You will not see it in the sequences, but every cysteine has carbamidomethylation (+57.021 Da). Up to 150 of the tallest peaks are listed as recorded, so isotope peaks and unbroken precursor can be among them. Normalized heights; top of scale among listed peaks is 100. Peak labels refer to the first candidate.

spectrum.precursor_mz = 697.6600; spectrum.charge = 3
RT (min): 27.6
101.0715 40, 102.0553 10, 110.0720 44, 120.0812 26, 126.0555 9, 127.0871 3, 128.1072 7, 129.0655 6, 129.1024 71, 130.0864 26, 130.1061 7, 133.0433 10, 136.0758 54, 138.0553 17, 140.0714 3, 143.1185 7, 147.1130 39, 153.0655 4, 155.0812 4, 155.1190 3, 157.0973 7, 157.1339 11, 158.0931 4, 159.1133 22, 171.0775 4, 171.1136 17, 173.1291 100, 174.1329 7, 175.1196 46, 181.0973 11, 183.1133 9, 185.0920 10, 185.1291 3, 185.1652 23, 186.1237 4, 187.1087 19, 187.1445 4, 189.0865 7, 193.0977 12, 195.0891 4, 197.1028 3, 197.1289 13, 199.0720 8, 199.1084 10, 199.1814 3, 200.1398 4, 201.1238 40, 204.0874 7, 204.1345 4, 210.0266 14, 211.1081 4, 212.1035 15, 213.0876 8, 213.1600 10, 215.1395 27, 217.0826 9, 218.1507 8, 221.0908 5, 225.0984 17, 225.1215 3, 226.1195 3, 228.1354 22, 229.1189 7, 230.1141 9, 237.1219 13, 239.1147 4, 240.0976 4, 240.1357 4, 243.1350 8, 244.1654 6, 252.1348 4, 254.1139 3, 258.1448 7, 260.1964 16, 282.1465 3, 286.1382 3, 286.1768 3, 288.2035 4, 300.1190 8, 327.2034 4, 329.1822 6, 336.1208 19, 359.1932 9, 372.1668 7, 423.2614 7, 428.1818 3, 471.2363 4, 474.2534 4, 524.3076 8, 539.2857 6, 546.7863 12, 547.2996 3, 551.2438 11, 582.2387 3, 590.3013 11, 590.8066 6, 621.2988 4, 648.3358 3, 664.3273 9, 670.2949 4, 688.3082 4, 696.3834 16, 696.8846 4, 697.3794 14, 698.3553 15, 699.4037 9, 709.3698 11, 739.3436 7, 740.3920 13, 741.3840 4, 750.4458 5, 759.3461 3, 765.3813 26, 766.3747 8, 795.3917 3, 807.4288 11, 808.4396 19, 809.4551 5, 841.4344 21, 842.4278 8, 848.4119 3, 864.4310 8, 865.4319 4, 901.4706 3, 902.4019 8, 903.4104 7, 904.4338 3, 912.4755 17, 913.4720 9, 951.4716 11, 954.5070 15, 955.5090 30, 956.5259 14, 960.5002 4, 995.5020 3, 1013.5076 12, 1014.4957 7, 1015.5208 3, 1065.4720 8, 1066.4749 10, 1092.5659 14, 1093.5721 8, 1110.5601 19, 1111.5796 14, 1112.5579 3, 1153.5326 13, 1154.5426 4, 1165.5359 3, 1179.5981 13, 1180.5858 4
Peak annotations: Imm-Q at 101.0715, Imm-E at 102.0553, y1-H2O at 129.1024, y1-NH3 at 130.0864, y1-H2O M+1 at 130.1061, Imm-Y at 136.0758, y1 at 147.1130, a2 at 173.1291, a2 M+1 at 174.1329, b2-H2O at 183.1133, b2 at 201.1238, y2 at 260.1964, b3 at 329.1822, internal SM(ox)T at 336.1208, y3 at 423.2614, y4 at 524.3076, y10-H2O^2+ at 546.7863, y6 at 740.3920, y7 at 841.4344, y8 at 912.4755, y8 M+1 at 913.4720, y9-H2O at 995.5020, y9 at 1013.5076, y10-H2O at 1092.5659, y10-H2O M+1 at 1093.5721, y10 at 1110.5601
Candidate peptides:
1. TVQTSESM(ox)TPTATSETYLK (confidence 90%)
Formula: C87H143N21O36S
Explained intensity: 35%
Protein: AFG1-like ATPase (AFG1L, Q8WV93)
Position in protein: 49-67

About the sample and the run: The sample was prepared from Homo sapiens. Recorded for this sample: material: ejaculated spermatozoa. The peptide ions were fragmented by HCD.